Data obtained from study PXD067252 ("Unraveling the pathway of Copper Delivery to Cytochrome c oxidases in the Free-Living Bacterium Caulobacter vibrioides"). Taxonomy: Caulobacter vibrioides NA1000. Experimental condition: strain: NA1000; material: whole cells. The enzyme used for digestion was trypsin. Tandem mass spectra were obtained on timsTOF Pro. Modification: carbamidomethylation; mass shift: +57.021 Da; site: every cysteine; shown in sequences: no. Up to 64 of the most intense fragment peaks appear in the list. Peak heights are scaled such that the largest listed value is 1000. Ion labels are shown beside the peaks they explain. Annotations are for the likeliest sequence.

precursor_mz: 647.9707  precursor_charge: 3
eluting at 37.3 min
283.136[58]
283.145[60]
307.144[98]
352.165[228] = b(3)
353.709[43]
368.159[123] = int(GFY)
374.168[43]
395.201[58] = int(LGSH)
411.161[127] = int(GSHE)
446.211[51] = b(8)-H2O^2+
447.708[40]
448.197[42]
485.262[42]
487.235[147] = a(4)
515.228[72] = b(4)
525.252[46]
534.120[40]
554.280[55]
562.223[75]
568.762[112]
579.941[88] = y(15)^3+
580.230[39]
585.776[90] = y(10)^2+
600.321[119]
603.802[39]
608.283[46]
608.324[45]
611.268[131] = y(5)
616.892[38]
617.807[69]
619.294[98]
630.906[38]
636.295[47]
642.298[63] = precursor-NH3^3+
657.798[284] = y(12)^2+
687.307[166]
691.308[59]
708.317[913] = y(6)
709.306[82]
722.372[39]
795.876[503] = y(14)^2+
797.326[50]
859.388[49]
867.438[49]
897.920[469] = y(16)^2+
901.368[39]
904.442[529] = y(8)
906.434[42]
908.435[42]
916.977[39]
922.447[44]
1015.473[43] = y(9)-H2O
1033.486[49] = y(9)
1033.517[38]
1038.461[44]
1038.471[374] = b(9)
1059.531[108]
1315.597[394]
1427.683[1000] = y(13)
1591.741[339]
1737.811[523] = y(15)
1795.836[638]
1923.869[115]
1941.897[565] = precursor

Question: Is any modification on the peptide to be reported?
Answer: No, there is none to report.

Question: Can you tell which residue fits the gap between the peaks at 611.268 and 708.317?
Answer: That is a gap of 97.049, so it matches proline (P) (residue mass 97.053).

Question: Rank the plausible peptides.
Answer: FGFYLGSHEPVPYEGDK (secure)